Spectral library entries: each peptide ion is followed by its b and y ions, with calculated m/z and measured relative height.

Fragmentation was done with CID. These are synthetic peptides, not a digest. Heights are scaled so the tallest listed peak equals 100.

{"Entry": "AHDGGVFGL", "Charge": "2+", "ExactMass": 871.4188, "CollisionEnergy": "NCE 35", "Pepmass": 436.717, "m_z": [132.10,189.12,191.08,209.10,324.13,336.19,342.66,371.17,381.15,401.20,492.28,537.24,549.30,664.33,684.31,741.33], "I": [9,53,1,1,1,72,2,23,1,1,1,80,1,2,100,46], "label": ["y1","y2","b4++","b2","b3","y3","b7++","b8++","b4","y8++","y5","b6","y6","y7","b7","b8"]}

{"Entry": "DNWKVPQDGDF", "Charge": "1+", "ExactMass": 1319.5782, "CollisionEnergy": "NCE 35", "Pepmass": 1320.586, "m_z": [416.16,453.16,544.25,581.22,643.32,678.27,740.37,777.34,868.43,905.44,983.46,1040.48,1091.52,1155.51,1205.56], "I": [7,1,17,1,94,100,3,25,6,9,29,4,7,33,29], "label": ["b3","y4","b4","y5","b5","y6","b6","y7","b7","y8","b8","b9","y9","b10","y10"]}

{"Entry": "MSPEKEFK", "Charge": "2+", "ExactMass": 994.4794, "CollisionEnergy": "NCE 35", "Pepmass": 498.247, "m_z": [147.11,219.08,276.16,287.14,294.18,316.13,351.66,389.21,423.22,425.19,432.73,445.18,551.32,573.27,680.36,702.31,777.41,849.38,864.45], "I": [1,10,3,1,26,1,1,100,3,1,16,2,5,2,2,22,51,4,9], "label": ["y1","b2","y4++","b5++","y2","b3","b6++","y6++","y3","b7++","y7++","b4","y4","b5","y5","b6","y6","b7","y7"]}

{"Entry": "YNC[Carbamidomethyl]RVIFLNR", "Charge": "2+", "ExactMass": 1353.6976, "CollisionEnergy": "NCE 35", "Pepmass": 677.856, "m_z": [278.11,289.16,347.16,381.24,402.25,438.14,459.29,477.24,539.30,549.31,590.80,594.25,596.32,662.40,693.31,761.47,806.40,917.57,953.47,1066.55,1077.60,1180.59,1191.64], "I": [13,13,3,8,38,12,17,28,39,94,22,42,32,100,11,58,36,4,49,18,2,54,2], "label": ["b2","y2","b5++","y6++","y3","b3","y7++","b7++","y8++","y4","b9++","b4","y9++","y5","b5","y6","b6","y7","b7","b8","y8","b9","y9"]}

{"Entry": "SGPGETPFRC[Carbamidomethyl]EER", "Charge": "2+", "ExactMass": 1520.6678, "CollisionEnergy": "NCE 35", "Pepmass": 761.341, "m_z": [242.11,299.14,304.16,428.18,433.20,465.23,497.23,529.23,545.24,547.76,593.23,612.28,626.28,640.79,674.29,689.31,749.34,773.35,896.40,929.45,993.46,1089.48,1094.50,1218.52,1280.57,1347.56], "I": [2,1,62,5,17,2,7,12,4,69,18,7,4,7,10,14,8,3,2,6,11,2,4,100,2,35], "label": ["b3","b4","y2","b5","y3","b9++","y7++","b6","b10++","y8++","y4","y9++","b7","y10++","b12++","y11++","y5","b8","y6","b9","y7","b10","y8","b11","y10","b12"]}

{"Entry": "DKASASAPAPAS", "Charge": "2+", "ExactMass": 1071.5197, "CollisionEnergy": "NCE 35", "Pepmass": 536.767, "m_z": [177.09,244.13,274.14,280.64,315.17,316.16,345.18,364.68,400.20,402.20,442.23,448.73,473.24,479.25,484.25,513.27,560.27,600.30,631.30,671.34,728.36,758.37,799.39,829.41,896.45,957.50,967.48], "I": [1,2,53,1,2,1,2,1,1,6,46,12,17,1,54,25,22,15,47,6,3,3,100,11,1,1,6], "label": ["y2","b2","y3","b6++","b3","b7++","y4","b8++","b9++","b4","y5","b10++","b5","y11++","b11++","y6","b6","y7","b7","y8","b8","y9","b9","y10","b10","y11","b11"]}

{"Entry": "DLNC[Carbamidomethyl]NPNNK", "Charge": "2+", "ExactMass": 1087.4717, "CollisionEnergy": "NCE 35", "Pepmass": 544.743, "m_z": [229.12,261.16,293.65,343.16,375.20,430.69,472.25,487.23,503.19,586.29,617.23,714.29,746.33,828.33,860.37,942.37,973.45], "I": [48,4,1,6,1,100,30,25,6,2,77,3,14,3,90,17,1], "label": ["b2","y2","y5++","b3","y3","y7++","y4","y8++","b4","y5","b5","b6","y6","b7","y7","b8","y8"]}

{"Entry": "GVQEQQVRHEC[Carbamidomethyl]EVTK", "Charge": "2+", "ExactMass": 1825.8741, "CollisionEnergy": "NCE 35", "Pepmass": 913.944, "m_z": [285.16,347.23,414.20,463.25,476.27,529.76,531.78,542.26,579.29,596.30,636.30,643.32,670.32,676.31,707.35,740.83,765.34,769.38,771.87,790.37,835.90,840.89,885.43,902.40,925.48,1058.50,1062.54,1157.57,1191.59,1285.63,1351.62,1413.69,1480.66,1542.73,1579.73,1670.79], "I": [1,6,2,1,4,1,4,3,1,6,17,1,2,11,7,81,11,5,6,100,6,37,8,15,20,17,19,11,31,7,5,4,15,3,6,1], "label": ["b3","y3","b4","b8++","y4","y8++","b9++","b5","y9++","b10++","y5","y10++","b6","b11++","y11++","b12++","y6","b7","y12++","b13++","y13++","b14++","y14++","y7","b8","y8","b9","y9","b10","y10","b11","y11","b12","y12","b13","y13"]}

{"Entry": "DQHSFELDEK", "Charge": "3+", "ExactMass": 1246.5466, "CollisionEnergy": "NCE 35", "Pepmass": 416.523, "m_z": [138.58,147.11,191.08,196.09,234.60,244.09,252.64,276.16,308.13,317.16,372.65,381.15,391.18,429.19,434.21,468.18,486.71,502.74,504.27,551.23,566.77,615.25,633.31,744.29,780.38,857.38,867.41,972.41], "I": [1,4,1,1,1,5,21,72,19,4,41,7,59,12,2,8,55,30,100,3,2,23,37,24,1,2,1,1], "label": ["y2++","y1","b3++","y3++","b4++","b2","y4++","y2","b5++","y5++","b6++","b3","y3","b7++","y7++","b4","b8++","y8++","y4","b9++","y9++","b5","y5","b6","y6","b7","y7","b8"]}

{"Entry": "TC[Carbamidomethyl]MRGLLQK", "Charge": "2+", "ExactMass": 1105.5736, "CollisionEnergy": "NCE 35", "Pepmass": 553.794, "m_z": [251.17,262.09,275.12,275.17,303.63,360.17,388.26,393.13,416.71,423.25,480.74,501.34,503.27,549.23,558.36,606.25,714.46,719.33,832.42,845.50,960.48,1005.53], "I": [4,9,10,10,1,4,13,4,9,4,13,6,14,8,4,5,5,35,97,23,100,2], "label": ["y4++","b2","b4++","y2","b5++","b6++","y3","b3","b7++","y7++","b8++","y4","y8++","b4","y5","b5","y6","b6","b7","y7","b8","y8"]}

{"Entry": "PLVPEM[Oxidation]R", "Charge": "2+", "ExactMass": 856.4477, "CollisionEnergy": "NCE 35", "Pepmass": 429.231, "m_z": [211.14,274.63,310.21,322.15,324.16,380.70,407.27,451.20,536.31,548.25,647.32,683.34,760.40], "I": [71,3,65,13,6,1,1,1,7,100,66,1,7], "label": ["b2","y4++","b3","y2","y5++","y6++","b4","y3","b5","y4","y5","b6","y6"]}

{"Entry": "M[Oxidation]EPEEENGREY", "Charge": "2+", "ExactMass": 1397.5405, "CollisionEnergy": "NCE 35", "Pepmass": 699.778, "m_z": [277.09,311.12,374.14,384.17,448.69,467.22,503.18,513.21,524.25,544.72,561.74,609.24,626.26,632.22,638.29,761.27,767.33,875.31,896.37,932.33,1025.42,1088.43,1122.47,1217.47,1251.51], "I": [19,1,1,1,1,3,4,1,11,3,100,27,1,6,15,6,15,4,12,1,3,6,99,1,1], "label": ["b2","y2","b3","y6++","y7++","y3","b4","y8++","y4","b9++","y9++","b10++","y10++","b5","y5","b6","y6","b7","y7","b8","y8","b9","y9","b10","y10"]}

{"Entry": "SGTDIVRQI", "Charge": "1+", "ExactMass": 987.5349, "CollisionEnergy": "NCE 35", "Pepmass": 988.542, "m_z": [361.14,416.26,474.22,515.33,573.29,628.41,729.39,743.44,844.49,857.45,901.51], "I": [3,3,5,17,5,100,38,5,1,17,1], "label": ["b4","y3","b5","y4","b6","y5","b7","y6","y7","b8","y8"]}